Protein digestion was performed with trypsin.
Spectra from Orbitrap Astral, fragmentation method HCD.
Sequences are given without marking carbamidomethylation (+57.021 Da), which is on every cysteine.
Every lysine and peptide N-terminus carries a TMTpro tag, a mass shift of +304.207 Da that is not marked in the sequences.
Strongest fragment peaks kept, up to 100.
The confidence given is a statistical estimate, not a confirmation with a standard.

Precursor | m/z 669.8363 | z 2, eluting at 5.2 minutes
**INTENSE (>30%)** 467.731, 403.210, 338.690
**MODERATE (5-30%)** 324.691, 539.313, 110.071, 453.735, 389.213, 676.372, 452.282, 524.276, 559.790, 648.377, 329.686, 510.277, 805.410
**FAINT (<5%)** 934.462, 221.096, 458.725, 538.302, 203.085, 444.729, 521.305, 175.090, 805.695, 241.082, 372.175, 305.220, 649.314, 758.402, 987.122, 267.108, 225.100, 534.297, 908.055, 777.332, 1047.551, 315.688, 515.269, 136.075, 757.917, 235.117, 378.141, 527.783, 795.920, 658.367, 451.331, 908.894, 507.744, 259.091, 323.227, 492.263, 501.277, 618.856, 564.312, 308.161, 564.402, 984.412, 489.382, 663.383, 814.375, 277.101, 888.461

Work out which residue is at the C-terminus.
Alanine, written A.

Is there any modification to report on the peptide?
The answer is no.

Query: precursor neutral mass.
The neutral mass is 1337.658 Da, from (m/z − 1.00728) × 2.

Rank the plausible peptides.
FSHEEIAMA 99%

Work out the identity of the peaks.
- imm H, 110.071
- y(2)-H2O, 203.085
- y(2), 221.096
- int EE-H2O, 241.082
- int EE, 259.091
- int HE, 267.108
- int EEI, 372.175
- b(4)²⁺, 403.210
- b(1), 452.282
- b(5)-H2O²⁺, 458.725
- b(5)²⁺, 467.731
- b(6)-H2O²⁺, 515.269
- b(2)-H2O, 521.305
- b(6)²⁺, 524.276
- b(2), 539.313
- b(7)²⁺, 559.790
- a(3), 648.377
- b(3)-H2O, 658.367
- b(3), 676.372
- b(4), 805.410
- b(5), 934.462
- b(6), 1047.551

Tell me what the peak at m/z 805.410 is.
The identity of the m/z 805.410 peak is b(4): the first 4 residues (FSHE), charge 1+.

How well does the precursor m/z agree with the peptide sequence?
-2.2 ppm, based on a calculated m/z of 669.8378.